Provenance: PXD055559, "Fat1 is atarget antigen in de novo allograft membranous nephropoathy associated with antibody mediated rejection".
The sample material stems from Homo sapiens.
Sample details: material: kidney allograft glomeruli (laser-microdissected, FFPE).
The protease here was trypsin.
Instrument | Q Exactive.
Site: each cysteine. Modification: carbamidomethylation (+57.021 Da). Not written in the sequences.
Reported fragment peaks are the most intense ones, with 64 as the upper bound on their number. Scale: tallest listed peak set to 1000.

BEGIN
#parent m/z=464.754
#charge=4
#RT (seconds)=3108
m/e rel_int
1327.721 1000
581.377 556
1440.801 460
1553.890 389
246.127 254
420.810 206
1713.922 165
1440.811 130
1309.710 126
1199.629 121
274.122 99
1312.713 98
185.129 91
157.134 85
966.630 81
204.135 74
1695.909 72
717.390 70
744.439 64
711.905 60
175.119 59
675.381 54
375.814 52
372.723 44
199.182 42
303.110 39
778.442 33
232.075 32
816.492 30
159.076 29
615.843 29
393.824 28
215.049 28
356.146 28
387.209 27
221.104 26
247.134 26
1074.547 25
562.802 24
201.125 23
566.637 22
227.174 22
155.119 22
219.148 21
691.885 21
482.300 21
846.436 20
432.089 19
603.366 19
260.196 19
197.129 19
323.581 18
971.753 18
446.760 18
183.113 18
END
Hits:
- AACLLPK[Dimethyl]LDELRDEGK - 90%
Formula: C80H138N22O26S | Monoisotopic mass: 1854.9873 Da | Intensity explained: 58% | Observed mass: 1854.987 Da | Order taken from the database: L8-D9, L11-E14, G15-K16
What each peak is: int(LL-CO) at 199.18, y2 at 204.14, int(LL) at 227.17, int(AC) at 232.08, int(CL-CO) at 246.13, int(CL) at 274.12, b3 at 303.11, int(CLL) at 387.21, int(PK[Dimethyl]LD) at 482.30, y10++ at 615.84, y12-H2O++ at 711.91, y6 at 717.39, y7 at 846.44, y9 at 1074.55, y11-H2O at 1309.71, y11 at 1327.72, y12 at 1440.80, y13 at 1553.89, y14-H2O at 1695.91, y14 at 1713.92